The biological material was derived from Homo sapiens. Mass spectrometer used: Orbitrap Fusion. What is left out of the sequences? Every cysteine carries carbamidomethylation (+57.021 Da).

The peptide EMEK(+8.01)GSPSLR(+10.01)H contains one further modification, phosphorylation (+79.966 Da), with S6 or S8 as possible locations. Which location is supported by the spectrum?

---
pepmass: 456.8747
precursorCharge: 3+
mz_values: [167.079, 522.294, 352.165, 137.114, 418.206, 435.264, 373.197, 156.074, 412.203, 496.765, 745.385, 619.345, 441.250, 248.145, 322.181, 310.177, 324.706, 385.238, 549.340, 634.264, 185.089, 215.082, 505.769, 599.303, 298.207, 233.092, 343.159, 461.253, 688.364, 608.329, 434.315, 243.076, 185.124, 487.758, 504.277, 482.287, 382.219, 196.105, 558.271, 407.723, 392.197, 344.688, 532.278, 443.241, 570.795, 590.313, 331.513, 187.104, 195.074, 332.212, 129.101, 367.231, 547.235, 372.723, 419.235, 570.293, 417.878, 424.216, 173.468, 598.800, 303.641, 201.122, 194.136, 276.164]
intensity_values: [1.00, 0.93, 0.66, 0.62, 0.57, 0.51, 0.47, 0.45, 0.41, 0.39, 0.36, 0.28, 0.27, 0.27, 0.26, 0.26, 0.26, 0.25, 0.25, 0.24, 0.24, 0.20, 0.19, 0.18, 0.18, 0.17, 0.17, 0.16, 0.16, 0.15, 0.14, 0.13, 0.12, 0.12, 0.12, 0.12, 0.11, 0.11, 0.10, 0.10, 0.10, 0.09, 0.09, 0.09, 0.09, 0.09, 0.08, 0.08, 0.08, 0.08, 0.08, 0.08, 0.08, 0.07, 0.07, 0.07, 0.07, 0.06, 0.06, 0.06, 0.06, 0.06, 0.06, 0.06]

The position is S6, as in EMEK(+8.01)GS(+79.97)PSLR(+10.01)H. Looking at y5^2 at 310.177, y4 at 522.294 and y5 at 619.345, the match is with S6, not with S8.

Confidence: firm, 99%
Annotation: y1 (156.074), a2 (233.092), b2-H2O (243.076), y5^2 (310.177), y2 (322.181), y6-H3PO4^2 (344.688), int(SLR(+10.01)) (367.231), y7-H3PO4^2 (373.197), y3 (435.264), y8-H3PO4^2 (441.250), y4-H2O (504.277), y9-H3PO4^2 (505.769), y4 (522.294), b10-H3PO4^2 (558.271), y5 (619.345), y6-H3PO4 (688.364), y7-H3PO4 (745.385)